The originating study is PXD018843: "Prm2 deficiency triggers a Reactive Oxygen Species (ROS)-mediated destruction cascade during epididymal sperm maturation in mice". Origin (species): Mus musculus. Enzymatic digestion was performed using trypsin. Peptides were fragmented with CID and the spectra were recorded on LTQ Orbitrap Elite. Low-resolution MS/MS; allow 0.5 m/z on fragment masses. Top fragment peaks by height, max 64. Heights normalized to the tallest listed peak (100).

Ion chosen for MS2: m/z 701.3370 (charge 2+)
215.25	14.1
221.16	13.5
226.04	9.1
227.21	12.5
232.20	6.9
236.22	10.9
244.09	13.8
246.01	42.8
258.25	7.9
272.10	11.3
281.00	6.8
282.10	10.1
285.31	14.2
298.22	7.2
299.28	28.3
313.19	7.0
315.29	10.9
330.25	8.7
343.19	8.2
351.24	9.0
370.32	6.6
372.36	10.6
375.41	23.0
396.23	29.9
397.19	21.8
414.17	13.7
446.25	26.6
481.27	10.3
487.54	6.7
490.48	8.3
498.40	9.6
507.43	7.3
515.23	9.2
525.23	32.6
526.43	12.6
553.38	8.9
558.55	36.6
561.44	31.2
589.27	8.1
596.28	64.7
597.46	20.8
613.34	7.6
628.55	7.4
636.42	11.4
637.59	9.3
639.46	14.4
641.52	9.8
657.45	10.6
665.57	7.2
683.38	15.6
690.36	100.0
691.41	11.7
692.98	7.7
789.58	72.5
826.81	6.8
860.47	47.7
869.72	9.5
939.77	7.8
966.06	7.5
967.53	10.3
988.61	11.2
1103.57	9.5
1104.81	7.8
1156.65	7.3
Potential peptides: {"QAVDQAVEDAEAR": 0.99}
Elemental formula: C56H92N18O24 | Monoisotopic mass: 1400.6532 Da | Error: +4.5 ppm | Matched intensity: 58% | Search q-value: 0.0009 | Protein match: Uncharacterized protein C6orf163 homolog (Gm136, Q3V037) | Residues: 88-100 | Organism: Mus musculus | Measured neutral mass: 1400.659 Da | Order taken from the database: Q1-V3, A12-R13
Peak labels: y2 at 246.01, b3-NH3 at 282.10, b3 at 299.28, y3 at 375.41, b4-H2O at 396.23, b4 at 414.17, y4 at 446.25, b5-NH3 at 525.23, b5-NH3 iso1 at 526.43, y5 at 561.44, b6-NH3 at 596.28, b6-NH3 iso1 at 597.46, b6 at 613.34, y12-H2O^2+ at 628.55, y6 at 690.36, y6 iso1 at 691.41, y7 at 789.58, y8 at 860.47, y9 at 988.61, y10 at 1103.57, b11 at 1156.65